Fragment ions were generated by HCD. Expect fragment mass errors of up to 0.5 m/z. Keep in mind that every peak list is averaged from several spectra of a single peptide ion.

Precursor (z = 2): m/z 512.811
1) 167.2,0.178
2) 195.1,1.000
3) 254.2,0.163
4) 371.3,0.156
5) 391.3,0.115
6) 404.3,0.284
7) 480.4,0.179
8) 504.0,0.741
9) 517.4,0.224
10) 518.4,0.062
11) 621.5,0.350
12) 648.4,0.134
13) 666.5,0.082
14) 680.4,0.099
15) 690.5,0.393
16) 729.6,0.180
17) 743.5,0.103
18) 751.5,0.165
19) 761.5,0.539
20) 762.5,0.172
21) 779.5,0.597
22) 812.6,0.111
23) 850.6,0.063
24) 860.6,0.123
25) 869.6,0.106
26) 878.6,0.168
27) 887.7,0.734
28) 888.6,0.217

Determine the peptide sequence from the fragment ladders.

With m/z 512.811 and charge 2+, the precursor has a neutral mass of 1023.607 Da.

y ions in order from the C-terminus, measured from water plus a proton (19.018):
y? 404.3: +385.3 = a gap that this step does not resolve
y? 517.4: +113.1 = L/I
y? 729.6: +212.2 = a gap, perhaps D + P, or L/I + V
y? 887.7: +158.1 = a gap, perhaps A + S, or G + T
From the last y ion to the intact peptide (MH+): 136.9 = H

b ladder, starting at 1.007 for a proton, read from the N-terminus:
b2 195.1: +194.1 = a gap, perhaps G + H, or P + P
b? 621.5: +426.4 = a gap that this step does not resolve
b? 779.5: +158.0 = a gap, perhaps A + S, or G + T
b? 878.6: +99.1 = V
Going from the last b ion to the whole peptide (MH+ minus water): 128.0 = K/Q

Across the two ladders, b 195.1 to the complement of y 887.7: 57.2 = G
Across the two ladders, b 195.1 to the complement of y 729.6: 100.9 = T

Putting the steps together: HGT(212.2 Da)L(158.0 Da)V(K/Q). This is not a full sequence. Leu and Ile weigh the same, so both are written L.

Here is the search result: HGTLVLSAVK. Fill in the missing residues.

212.2 = LV (calculated 212.152)
158.0 = SA (calculated 158.069)
The peptide's calculated mass is 1023.608 Da.

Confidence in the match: 0.99
Ion assignments:
195.1	b2
504.0	precursor-H2O^2
887.7	y9
779.5	b8
761.5	b8-H2O
690.5	b7-H2O
621.5	b6
404.3	y4
517.4	y5
888.6	y9 iso1
729.6	y7
480.4	a5
167.2	a2
762.5	b8-H2O iso1
878.6	b9
751.5	a8
860.6	b9-H2O
391.3	b4-H2O
812.6	y8-H2O
869.6	y9-H2O
680.4	a7
850.6	a9
518.4	y5 iso1